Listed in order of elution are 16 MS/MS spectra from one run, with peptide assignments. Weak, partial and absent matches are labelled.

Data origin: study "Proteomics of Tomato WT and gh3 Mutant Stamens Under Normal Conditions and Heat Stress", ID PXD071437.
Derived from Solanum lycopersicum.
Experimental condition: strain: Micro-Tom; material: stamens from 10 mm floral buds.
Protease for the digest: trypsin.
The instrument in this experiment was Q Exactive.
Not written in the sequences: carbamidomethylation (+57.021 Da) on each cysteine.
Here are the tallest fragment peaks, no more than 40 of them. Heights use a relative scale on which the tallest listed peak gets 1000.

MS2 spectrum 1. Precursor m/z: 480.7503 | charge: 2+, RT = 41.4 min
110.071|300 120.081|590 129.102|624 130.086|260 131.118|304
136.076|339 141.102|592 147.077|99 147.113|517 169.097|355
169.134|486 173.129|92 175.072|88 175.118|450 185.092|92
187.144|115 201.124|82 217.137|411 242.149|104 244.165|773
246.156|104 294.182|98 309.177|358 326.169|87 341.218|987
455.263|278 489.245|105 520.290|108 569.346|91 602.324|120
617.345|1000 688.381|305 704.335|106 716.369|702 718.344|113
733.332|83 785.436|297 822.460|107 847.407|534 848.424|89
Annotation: y1 = 175.12, y2 = 246.16, y4 = 489.25, y5 = 602.32, y6 = 716.37, y7 = 847.41, a2 = 217.14
Top hit: IMNLNEAR
Confidence: probable, 95%

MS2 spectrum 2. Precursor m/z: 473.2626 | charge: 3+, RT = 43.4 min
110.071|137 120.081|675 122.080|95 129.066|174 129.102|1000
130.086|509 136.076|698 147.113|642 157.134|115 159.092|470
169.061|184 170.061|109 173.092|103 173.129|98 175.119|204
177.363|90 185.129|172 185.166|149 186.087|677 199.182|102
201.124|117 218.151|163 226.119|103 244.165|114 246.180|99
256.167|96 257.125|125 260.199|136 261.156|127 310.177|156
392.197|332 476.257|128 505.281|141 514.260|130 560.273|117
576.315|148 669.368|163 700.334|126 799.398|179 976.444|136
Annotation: none
Top hit: unknown

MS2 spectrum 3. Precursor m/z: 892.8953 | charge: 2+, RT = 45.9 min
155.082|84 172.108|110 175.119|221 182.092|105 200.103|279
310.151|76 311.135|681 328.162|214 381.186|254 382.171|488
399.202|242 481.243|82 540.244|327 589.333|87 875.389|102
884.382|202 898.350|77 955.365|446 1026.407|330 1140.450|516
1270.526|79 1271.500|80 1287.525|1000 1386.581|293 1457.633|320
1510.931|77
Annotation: y3 = 399.20, b11 = 1287.53, b12 = 1386.58, y3-18 = 381.19, y3-17 = 382.17, y4-17 = 481.24, b11-17 = 1270.53, parent-17^2+ = 884.38
Top hit: RHSEAETMETDVHDK
Confidence: uncertain, 55%

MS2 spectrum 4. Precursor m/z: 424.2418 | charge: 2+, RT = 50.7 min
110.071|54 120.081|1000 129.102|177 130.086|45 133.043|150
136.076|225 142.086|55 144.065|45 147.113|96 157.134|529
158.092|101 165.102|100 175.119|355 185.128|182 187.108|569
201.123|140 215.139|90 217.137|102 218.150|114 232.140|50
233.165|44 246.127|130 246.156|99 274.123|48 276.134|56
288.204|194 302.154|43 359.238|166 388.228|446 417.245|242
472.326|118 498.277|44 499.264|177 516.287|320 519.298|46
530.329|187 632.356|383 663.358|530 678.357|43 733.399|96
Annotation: y1 = 175.12, y2 = 232.14, y4 = 388.23, y5 = 516.29, y6 = 663.36, b2 = 185.13, y1-17 = 158.09, b5-18 = 499.26, a2 = 157.13, int FQ = 276.13, immonium F = 120.08
Top hit: ALFQGVGR
Confidence: probable, 90%

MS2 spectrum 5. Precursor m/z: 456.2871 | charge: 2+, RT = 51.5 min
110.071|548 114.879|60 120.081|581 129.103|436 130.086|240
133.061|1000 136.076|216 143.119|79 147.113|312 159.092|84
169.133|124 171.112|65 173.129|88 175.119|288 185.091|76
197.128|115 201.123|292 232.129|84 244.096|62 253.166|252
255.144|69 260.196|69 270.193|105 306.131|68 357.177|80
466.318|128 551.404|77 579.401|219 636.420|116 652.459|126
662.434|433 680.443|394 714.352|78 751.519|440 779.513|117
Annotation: none
Top hit: unidentified

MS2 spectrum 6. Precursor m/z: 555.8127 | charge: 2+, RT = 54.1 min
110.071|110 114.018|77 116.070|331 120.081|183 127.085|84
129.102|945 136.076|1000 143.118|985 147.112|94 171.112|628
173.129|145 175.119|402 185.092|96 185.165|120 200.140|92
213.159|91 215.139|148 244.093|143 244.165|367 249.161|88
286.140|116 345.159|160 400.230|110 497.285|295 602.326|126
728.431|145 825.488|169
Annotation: y1 = 116.07, y2 = 244.17, y7 = 728.43, y8 = 825.49, b2 = 171.11, b3 = 286.14, a2 = 143.12
Top hit: GLDPTINGVKP
Confidence: favoured, 80%

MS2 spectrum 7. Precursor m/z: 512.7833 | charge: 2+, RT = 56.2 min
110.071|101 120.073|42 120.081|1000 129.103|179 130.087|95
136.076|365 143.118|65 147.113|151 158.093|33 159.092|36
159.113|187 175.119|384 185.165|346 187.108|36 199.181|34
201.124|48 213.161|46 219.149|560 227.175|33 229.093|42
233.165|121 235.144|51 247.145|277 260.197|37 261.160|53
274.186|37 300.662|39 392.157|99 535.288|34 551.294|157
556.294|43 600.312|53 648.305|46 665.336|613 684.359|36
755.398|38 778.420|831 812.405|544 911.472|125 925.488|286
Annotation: y1 = 175.12, y2 = 274.19, y4 = 551.29, y5 = 665.34, y6 = 778.42, y7 = 925.49, b2 = 247.15, y1-17 = 158.09, y5-17 = 648.31, a2 = 219.15, int NN = 229.09, int FI-28 = 233.17, int FI = 261.16, int NNY = 392.16, immonium F = 120.08, immonium Y = 136.08
Top hit: VFINNYVR
Confidence: secure, 98%

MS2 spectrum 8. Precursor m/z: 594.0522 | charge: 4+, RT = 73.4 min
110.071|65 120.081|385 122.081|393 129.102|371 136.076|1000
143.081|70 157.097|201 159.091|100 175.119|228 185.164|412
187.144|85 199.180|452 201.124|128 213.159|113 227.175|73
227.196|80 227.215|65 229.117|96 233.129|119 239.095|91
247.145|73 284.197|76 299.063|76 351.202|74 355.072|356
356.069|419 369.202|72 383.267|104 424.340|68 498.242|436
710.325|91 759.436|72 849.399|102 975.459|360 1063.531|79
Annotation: none
Top hit: no peptide assigned

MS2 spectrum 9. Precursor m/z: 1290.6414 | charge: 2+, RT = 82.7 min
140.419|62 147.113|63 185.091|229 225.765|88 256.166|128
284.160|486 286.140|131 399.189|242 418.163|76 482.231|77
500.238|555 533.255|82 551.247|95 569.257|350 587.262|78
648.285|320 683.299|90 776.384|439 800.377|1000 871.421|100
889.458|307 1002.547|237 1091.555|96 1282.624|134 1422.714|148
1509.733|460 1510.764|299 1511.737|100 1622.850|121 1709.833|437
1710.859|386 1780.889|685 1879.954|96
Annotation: none
Top hit: unidentified

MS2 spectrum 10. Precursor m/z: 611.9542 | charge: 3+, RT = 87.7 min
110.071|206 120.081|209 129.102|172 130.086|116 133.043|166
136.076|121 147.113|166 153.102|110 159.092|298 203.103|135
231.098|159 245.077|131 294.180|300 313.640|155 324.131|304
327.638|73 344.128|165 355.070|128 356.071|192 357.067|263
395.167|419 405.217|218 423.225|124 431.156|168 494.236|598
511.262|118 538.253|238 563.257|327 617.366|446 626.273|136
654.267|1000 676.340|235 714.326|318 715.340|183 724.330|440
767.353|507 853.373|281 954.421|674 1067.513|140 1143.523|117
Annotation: y1 = 147.11, y2 = 294.18, y3 = 423.23, y4 = 538.25, y5 = 724.33, y6 = 853.37, y7 = 954.42, y8 = 1067.51, b3 = 324.13, b4 = 395.17, b5 = 494.24, b6 = 654.27, b6^2+ = 327.64, b7 = 767.35, y1-18 = 129.10, y1-17 = 130.09, y3-18 = 405.22, a6 = 626.27, int TE-28 = 203.10, int TE = 231.10, int DE = 245.08, int EWD = 431.16, immonium H = 110.07, immonium F = 120.08, immonium C(cam) = 133.04, immonium W = 159.09
Top hit: DAHAVCILTEWDEFK
Confidence: secure, 98%

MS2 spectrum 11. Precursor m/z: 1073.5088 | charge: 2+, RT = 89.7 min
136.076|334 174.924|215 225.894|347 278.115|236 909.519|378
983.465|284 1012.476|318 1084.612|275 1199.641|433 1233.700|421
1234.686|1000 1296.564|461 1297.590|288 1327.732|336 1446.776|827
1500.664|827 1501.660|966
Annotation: none
Top hit: no reliable match

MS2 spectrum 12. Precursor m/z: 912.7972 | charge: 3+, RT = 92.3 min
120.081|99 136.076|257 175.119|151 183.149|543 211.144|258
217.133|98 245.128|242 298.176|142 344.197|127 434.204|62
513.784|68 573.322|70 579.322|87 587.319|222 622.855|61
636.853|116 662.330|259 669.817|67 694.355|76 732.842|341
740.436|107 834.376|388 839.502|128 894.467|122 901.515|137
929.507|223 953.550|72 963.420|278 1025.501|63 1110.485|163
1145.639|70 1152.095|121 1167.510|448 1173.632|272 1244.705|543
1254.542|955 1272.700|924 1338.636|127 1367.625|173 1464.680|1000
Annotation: y1 = 175.12, y10 = 1173.63, y10^2+ = 587.32, y11 = 1272.70, y11^2+ = 636.85
Top hit: HQCPTANKNNVTVVICPLCAKGVR
Confidence: uncertain, 50%

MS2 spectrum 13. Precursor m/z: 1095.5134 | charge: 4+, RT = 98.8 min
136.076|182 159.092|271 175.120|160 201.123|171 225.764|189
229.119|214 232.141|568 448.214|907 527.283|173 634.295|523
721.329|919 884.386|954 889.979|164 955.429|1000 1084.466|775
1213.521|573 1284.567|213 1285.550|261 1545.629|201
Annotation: none
Top hit: no peptide assigned

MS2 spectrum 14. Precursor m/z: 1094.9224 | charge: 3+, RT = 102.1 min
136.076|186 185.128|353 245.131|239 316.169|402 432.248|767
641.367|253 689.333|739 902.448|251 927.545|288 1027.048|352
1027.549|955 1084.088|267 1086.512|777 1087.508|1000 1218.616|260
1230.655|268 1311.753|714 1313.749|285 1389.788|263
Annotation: y8 = 927.55, y12 = 1311.75, y19^2+ = 1027.05, b2 = 185.13, b7 = 641.37, b12 = 1230.66, b24-17^2+ = 1218.62, immonium Y = 136.08
Top hit: ALVATNAIAEYLPDEQSGKPSSLPSLLQELK
Confidence: uncertain, 60%

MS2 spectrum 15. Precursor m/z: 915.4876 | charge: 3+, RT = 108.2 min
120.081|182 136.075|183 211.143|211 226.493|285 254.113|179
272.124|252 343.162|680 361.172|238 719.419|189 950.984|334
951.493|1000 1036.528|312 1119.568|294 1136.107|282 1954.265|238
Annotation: y10 = 1119.57, y17^2+ = 950.98, y21^2+ = 1136.11, b4 = 361.17, b3-18 = 272.12, b4-18 = 343.16, int PI = 211.14, immonium Y = 136.08
Top hit: STTAISIVAPISYAHLAATQVGQWMK
Confidence: uncertain, 60%

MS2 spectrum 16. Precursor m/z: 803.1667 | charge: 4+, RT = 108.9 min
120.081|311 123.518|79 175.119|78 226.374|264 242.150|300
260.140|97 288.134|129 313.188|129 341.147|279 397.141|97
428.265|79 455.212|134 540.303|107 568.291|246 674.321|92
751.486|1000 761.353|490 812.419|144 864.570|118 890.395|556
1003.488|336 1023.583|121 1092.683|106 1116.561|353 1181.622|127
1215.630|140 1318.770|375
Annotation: none
Top hit: none found